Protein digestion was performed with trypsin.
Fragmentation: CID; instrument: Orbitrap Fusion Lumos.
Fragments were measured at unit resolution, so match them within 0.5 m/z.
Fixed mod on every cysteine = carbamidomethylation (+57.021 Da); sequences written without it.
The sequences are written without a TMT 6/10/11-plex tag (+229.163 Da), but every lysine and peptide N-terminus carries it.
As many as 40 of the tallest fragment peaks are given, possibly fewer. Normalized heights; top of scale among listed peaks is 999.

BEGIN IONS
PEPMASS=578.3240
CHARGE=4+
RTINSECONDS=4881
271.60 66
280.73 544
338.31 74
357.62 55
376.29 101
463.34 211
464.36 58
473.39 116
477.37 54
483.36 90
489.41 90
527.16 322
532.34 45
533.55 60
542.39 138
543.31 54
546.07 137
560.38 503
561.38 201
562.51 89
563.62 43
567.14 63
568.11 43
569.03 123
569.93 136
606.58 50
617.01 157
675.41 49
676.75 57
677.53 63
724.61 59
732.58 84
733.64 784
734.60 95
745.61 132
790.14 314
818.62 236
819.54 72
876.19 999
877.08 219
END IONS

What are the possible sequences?
YFRPTEVETLLGDPSK
Certainty: 99%

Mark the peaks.
280.73 is y3(2+), 338.31 is y4(2+), 376.29 is y1, 463.34 is y2, 464.36 is y2 13C, 542.39 is y3-18, 560.38 is y3, 561.38 is y3 13C, 675.41 is y4, 676.75 is b9(2+), 732.58 is y5, 733.64 is b10(2+), 790.14 is b11(2+), 818.62 is b12(2+), 876.19 is b13(2+)

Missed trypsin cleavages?
Zero missed sites.

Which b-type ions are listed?
b9, b10, b11, b12 and b13.